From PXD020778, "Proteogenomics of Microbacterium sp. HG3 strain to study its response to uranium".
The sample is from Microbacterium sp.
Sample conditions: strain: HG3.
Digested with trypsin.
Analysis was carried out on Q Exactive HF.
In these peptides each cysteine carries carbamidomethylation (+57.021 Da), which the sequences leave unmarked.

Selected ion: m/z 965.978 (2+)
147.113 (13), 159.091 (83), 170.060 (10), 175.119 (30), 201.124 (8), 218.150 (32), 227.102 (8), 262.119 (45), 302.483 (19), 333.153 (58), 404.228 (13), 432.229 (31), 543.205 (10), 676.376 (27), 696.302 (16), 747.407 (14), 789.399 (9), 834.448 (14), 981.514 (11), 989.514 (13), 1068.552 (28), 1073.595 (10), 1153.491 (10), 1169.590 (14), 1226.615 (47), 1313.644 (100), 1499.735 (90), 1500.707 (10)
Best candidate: GGFAVWSGTSFSAPYVAAR
Probability: 0.99
Alternatives: nothing close
Modifications: none
Matched intensity: 78%
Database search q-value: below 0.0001
Measured neutral mass: 1929.941 Da
Fragment matches:
175.12: y1
676.38: y6
747.41: y7
834.45: y8
981.51: y9
1068.55: y10
1169.59: y11
1226.62: y12
1313.64: y13
1499.74: y14
262.12: b3
333.15: b4
432.23: b5
404.23: a5
159.09: Imm-W